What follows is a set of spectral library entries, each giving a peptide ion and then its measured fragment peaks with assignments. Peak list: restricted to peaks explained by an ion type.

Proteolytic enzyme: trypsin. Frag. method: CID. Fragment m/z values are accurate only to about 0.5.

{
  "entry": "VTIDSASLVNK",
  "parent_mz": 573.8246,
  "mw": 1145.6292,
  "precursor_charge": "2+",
  "ms2": {"201.0": [71, "b2"], "261.1": [152, "y2"], "429.2": [84, "b4"], "516.4": [71, "b5"], "560.5": [249, "y5"], "565.0": [999, "prec-H2O++"], "631.5": [118, "y6"], "718.4": [199, "y7"], "816.4": [410, "y8-NH3"], "817.5": [262, "y8-NH3 iso1"], "833.5": [249, "y8"], "834.5": [95, "y8 iso1"], "868.4": [108, "b9-H2O"], "886.4": [110, "b9"], "928.4": [64, "y9-H2O"], "946.5": [361, "y9"], "947.6": [255, "y9 iso1"]}
}
ID confidence: 99%

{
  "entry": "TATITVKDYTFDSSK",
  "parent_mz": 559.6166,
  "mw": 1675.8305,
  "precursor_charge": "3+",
  "ms2": {"369.3": [44, "b4-H2O"], "539.1": [147, "b10-H2O++"], "547.9": [265, "b10++"], "583.3": [64, "y5"], "646.0": [368, "y11++"], "684.5": [67, "y6"], "702.6": [160, "y12++"], "753.1": [999, "y13++"]}
}
ID confidence: 99%

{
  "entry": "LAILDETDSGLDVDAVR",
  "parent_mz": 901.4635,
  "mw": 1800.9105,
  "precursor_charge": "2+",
  "ms2": {"460.3": [524, "y4"], "559.4": [241, "y5"], "674.4": [759, "y6"], "744.1": [159, "y14-H2O++"], "756.4": [190, "b7"], "844.6": [999, "y8"], "845.5": [316, "y8 iso1"], "871.5": [393, "b8"], "931.5": [643, "y9"], "932.7": [172, "y9 iso1"], "1015.6": [162, "b10"], "1046.7": [454, "y10"], "1047.6": [224, "y10 iso1"], "1147.6": [476, "y11"], "1148.7": [177, "y11 iso1"], "1391.8": [462, "y13"], "1392.8": [242, "y13 iso1"], "1504.8": [184, "y14"], "1627.9": [264, "b16"]}
}
ID confidence: 99%

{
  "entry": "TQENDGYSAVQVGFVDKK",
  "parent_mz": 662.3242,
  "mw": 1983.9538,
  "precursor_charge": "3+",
  "ms2": {"230.0": [34, "b2"], "589.6": [34, "y11++"], "628.8": [50, "y17+++"], "636.6": [189, "y5"], "645.4": [72, "b6"], "646.5": [16, "b6 iso1"], "693.4": [28, "y6"], "694.5": [10, "y6 iso1"], "699.6": [101, "y13++"], "757.1": [50, "y14++"], "814.2": [215, "y15++"], "869.7": [136, "y16-H2O++"], "878.7": [999, "y16++"], "934.3": [58, "y17-NH3++"]}
}
ID confidence: 99%